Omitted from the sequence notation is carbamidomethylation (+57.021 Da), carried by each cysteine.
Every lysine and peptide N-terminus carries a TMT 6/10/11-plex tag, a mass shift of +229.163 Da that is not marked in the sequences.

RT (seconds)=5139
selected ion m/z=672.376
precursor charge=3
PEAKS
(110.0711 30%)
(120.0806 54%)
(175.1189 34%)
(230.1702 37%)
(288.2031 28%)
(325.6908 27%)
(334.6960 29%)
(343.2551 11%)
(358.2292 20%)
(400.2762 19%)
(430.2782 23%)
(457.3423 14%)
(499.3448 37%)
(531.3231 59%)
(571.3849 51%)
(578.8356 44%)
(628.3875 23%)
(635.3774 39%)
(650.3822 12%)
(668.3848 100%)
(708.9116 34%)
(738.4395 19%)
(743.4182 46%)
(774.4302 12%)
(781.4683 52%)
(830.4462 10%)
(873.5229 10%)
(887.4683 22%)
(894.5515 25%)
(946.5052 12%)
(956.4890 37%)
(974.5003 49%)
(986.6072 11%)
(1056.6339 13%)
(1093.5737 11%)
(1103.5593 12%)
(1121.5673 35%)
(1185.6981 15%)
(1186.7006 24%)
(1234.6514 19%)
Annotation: y1 +R at 175.1189, y4 +LAA at 430.2782, y5 +T at 531.3231, y6 +H at 668.3848, y6++ at 334.6960, y7 +I at 781.4683, y8 +L at 894.5515, b2 +GL at 400.2762, b3 +V at 499.3448, b4 +E at 628.3875, b5 +D at 743.4182, b6 +S at 830.4462, b7 +G at 887.4683, b8 +S at 974.5003, b9 +F at 1121.5673, b10 +L at 1234.6514, y6-H2O++ at 325.6908, b8-H2O at 956.4890, b9-H2O at 1103.5593, a8 at 946.5052, a9 at 1093.5737, imm H at 110.0711, imm F at 120.0806, tag ion at 230.1702
Proposed sequence: GLVEDSGSFLIHTLAAR
Match probability: 99%
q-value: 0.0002; Neutral mass: 2014.106 Da

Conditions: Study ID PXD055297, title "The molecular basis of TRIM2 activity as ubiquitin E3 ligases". The study covers Homo sapiens and Mus musculus. Sample details: method: TMT isobaric labelling, high pH reversed-phase fractionation, nanoLC-MS/MS DDA; fraction: fraction 3. The digesting enzyme was trypsin. Acquired with HCD fragmentation.